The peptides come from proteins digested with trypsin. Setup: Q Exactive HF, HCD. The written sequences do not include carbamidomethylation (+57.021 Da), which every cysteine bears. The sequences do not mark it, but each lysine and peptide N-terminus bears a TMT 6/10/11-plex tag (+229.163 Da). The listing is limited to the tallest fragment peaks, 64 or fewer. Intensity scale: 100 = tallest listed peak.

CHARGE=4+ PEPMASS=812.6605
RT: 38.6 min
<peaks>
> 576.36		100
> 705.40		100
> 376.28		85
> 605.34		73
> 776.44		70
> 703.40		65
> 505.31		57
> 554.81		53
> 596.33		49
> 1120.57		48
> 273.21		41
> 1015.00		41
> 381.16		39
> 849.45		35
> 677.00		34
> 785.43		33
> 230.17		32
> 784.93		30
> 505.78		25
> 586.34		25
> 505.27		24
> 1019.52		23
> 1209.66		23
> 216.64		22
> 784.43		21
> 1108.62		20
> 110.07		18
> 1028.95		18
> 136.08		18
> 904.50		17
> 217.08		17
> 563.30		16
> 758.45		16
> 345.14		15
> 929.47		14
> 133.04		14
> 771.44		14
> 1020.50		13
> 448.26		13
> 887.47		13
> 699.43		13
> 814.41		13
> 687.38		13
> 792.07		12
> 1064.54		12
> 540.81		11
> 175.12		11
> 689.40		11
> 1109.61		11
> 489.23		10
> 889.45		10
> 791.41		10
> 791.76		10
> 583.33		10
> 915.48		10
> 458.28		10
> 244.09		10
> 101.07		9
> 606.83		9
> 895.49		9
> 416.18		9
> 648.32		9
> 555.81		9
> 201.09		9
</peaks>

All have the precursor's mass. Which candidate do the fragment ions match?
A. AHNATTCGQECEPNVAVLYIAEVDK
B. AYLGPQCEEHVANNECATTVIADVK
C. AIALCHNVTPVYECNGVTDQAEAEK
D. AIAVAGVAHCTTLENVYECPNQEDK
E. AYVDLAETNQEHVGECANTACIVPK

Answer: C (AIALCHNVTPVYECNGVTDQAEAEK). b and y ions matched: 1 for A, 2 for B, 20 for C, 1 for D and 1 for E.

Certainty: very high
What each peak is:
y3	576.36
y4	705.40
y1	376.28
b9 2+	605.34
y5	776.44
b11 2+	703.40
y2	505.31
b8 2+	554.81
b9-H2O 2+	596.33
y8	1120.57
a1	273.21
b16 2+	1015.00
b13 2+	849.45
b12 2+ 13C	785.43
whole tag	230.17
b12 2+	784.93
y7	1019.52
b9	1209.66
b8	1108.62
imm. H	110.07
imm. Y	136.08
y6	904.50
int. TD	217.08
b5	758.45
int. TDQ	345.14
b14 2+	929.47
imm. C(cam)	133.04
b6 2+	448.26
y6-NH3	887.47
y4-H2O	687.38
b17 2+	1064.54
int. PVYE	489.23
int. DQ	244.09
imm. Q	101.07
int. TDQA	416.18
int. AE	201.09